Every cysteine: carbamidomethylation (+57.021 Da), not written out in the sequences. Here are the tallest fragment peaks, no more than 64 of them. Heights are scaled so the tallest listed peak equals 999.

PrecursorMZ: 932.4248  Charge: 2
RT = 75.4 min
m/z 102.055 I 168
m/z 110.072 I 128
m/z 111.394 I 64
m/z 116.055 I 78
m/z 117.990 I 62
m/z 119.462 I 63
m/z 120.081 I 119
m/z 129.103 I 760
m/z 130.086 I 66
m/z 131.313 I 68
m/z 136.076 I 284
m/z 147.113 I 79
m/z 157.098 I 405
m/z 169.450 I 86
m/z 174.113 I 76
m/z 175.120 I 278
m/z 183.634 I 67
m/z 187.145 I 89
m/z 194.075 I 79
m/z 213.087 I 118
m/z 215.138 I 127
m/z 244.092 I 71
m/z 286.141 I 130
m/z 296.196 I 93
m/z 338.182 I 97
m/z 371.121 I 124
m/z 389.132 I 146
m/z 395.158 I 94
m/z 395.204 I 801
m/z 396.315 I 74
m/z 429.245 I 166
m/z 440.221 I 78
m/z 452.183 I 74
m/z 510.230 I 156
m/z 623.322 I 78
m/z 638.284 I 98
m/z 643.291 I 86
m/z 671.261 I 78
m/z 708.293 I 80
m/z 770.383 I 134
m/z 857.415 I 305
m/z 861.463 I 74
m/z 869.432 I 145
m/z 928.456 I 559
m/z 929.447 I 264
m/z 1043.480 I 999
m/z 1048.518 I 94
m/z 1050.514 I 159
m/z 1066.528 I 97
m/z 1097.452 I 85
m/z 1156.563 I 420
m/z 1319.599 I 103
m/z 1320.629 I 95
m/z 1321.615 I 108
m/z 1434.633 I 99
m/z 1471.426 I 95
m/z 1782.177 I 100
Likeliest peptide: GVEGSDYIN(+0.98)ASFLDGYR
Chance of being right: 60%
Not ruled out: GVEGSDYIN(+0.98)ASFIDGYR (prob. 35%)
These differ only by I and L, which have the same mass.
Observed mass: 1862.835 Da
Interpreted peaks (top candidate): [(175.12, "y1"), (338.18, "y2"), (395.20, "y3"), (510.23, "y4"), (623.32, "y5"), (770.38, "y6"), (857.42, "y7"), (928.46, "y8"), (1043.48, "y9"), (1156.56, "y10"), (1434.63, "y12"), (157.10, "b2"), (286.14, "b3"), (708.29, "b7"), (129.10, "a2"), (389.13, "int EGSD"), (102.06, "immonium E"), (120.08, "immonium F"), (136.08, "immonium Y")]

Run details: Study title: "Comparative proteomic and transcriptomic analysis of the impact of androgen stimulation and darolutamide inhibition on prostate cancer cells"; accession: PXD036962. The sample analysed here came from Homo sapiens. The sample: strain: VCaP; material: prostate cancer cell line. The sample was digested using trypsin. The instrument in this experiment was Q Exactive Plus; ions were fragmented by HCD.